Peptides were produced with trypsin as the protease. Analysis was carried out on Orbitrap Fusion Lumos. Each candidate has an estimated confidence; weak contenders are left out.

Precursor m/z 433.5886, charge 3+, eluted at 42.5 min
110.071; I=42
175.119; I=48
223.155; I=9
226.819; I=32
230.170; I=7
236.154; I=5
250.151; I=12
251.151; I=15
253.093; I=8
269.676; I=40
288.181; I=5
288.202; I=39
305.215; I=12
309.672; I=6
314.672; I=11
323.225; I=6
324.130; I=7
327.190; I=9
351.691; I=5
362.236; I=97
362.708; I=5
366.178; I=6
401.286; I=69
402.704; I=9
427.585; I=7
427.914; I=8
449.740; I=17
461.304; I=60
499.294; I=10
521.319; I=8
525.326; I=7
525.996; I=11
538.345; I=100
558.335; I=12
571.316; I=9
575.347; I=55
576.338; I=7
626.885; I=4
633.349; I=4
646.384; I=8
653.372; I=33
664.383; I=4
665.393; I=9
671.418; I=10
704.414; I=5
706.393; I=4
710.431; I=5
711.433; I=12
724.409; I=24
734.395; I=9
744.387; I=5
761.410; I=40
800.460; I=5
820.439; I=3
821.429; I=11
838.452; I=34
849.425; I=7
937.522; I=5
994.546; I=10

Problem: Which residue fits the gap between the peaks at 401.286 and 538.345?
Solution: Peak-to-peak difference 137.059; matches histidine (H), residue mass 137.059.

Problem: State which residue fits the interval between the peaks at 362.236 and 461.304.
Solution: The spacing of 99.068 matches valine (V), whose residue mass is 99.068.

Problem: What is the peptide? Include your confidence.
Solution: (tmtpro)-GVNAN(deam)HIIR
ID confidence: confident, 99%

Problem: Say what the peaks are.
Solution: Imm-H (110.071), y1 (175.119), internal HI-CO (223.155), internal HI (251.151), internal N(deam)H (253.093), y4++ (269.676), y2 (288.202), intact tag (305.215), internal AN(deam)H (324.130), y5++ (327.190), b1 (362.236), y6++ (362.708), internal N(deam)HI (366.178), y3 (401.286), p-H2O+++ (427.585), p-NH3+++ (427.914), b6++ (449.740), b2 (461.304), y4-NH3 (521.319), y4 (538.345), b3 (575.347), b4 (646.384), y5 (653.372), y6 (724.409), b5-NH3 (744.387), b5 (761.410), y7-NH3 (821.429), y7 (838.452), y8 (937.522)

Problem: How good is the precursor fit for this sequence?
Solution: Expected m/z 433.5882; deviation +1.0 ppm.

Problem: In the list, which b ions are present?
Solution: b1, b2, b3, b4, b5 and b6.

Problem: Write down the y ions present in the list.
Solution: y1, y2, y3, y4, y5, y6, y7 and y8.

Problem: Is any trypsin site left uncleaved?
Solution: The peptide contains none.